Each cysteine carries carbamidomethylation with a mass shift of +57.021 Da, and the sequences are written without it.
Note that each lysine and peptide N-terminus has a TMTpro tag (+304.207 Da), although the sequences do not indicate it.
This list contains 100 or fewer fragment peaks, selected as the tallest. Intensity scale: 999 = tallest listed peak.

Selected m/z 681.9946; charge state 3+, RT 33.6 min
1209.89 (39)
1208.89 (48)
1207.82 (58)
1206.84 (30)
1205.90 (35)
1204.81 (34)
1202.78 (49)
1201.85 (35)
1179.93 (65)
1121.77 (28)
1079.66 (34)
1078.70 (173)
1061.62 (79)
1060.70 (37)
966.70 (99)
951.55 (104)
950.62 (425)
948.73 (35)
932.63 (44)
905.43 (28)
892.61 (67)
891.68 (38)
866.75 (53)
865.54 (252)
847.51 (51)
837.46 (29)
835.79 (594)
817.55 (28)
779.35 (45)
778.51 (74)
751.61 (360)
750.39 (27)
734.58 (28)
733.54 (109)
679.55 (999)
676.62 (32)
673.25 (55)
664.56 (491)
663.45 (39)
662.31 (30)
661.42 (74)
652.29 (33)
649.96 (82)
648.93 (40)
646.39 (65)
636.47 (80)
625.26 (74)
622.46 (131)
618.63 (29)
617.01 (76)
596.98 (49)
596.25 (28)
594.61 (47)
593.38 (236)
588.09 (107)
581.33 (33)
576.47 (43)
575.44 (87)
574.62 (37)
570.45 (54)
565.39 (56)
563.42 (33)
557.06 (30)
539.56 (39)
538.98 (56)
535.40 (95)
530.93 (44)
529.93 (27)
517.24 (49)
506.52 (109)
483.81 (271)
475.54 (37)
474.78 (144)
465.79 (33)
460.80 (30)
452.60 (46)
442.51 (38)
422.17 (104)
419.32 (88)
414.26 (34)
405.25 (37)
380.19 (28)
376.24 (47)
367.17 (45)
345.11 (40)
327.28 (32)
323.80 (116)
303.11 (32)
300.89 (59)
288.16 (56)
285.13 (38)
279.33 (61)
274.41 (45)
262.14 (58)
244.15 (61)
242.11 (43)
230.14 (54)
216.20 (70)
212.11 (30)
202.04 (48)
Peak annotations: 422.17 = y3 | 535.40 = y4 | 622.46 = y5 | 679.55 = y6 | 778.51 = y7 | 950.62 = y9 | 1078.70 = y10 | 419.32 = b1 | 506.52 = b2 | 593.38 = b3 | 664.56 = b4 | 751.61 = b5 | 865.54 = b6 | 966.70 = b7 | 575.44 = b3-H2O | 733.54 = b5-H2O | 779.35 = y7 isotope | 951.55 = y9 isotope | 1079.66 = y10 isotope
Matches:
  NSSASNTQDGVGSLCSR | 99%
Modifications: only the fixed ones
Mass error: +0.4 ppm
Intensity explained: 46%
Cleavages seen: 13 of 16
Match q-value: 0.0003
Species: Mus musculus
Precursor neutral mass: 2042.962 Da

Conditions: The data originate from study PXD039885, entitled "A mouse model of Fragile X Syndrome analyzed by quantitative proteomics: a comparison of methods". Source organism: Mus musculus. Sample details: material: cerebellum; tmt mix: wild type and Fmr1 knockout. Digestion of the proteins employed trypsin. Instrument and fragmentation method: Orbitrap Eclipse, HCD. Fragment m/z values are accurate only to about 0.5.